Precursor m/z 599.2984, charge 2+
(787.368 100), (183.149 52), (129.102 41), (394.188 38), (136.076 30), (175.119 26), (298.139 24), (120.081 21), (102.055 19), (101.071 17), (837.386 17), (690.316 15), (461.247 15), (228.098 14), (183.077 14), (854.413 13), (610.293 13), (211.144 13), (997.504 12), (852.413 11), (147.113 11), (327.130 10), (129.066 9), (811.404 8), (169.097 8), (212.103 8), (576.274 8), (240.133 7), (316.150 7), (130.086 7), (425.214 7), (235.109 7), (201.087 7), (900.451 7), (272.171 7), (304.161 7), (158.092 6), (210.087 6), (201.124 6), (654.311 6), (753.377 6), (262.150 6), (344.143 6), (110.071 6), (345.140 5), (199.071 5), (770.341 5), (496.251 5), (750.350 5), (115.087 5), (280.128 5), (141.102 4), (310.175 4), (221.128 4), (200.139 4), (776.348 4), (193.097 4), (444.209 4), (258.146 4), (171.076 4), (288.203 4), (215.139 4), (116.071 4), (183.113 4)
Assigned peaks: 101.071 [immonium Q] | 102.055 [a1] | 158.092 [y1-NH3] | 175.119 [y1] | 183.077 [b2-H2O] | 201.087 [b2] | 280.128 [b3-H2O] | 298.139 [b3] | 327.130 [int PND] | 394.188 [y7++] | 461.247 [y4] | 576.274 [y5] | 690.316 [y6] | 770.341 [y7-NH3] | 787.368 [y7] | 900.451 [y8] | 997.504 [y9]
Interpretation: [+42.0106]-SAPLPNDSQAR
Posterior probability: 0.99
Chemical formula: C49H80N16O19
Precursor mass error: +3.1 ppm
Backbone bonds with an ion: 7 of 10
Source protein: Phosphatidylinositol 5-phosphate 4-kinase type-2 alpha (PIP4K2A, P48426)
Organism: Homo sapiens
Observed mass: 1196.582 Da
Residues the ladder does not order: S1-A2, S8-A10

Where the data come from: Sampled organism(s): Homo sapiens. The sample: run type: fraction series; material: post-mortem brain tissue; clinical group: dementia; fraction: ERLIC fraction 12. The protease here was trypsin. MS/MS fragmentation: HCD.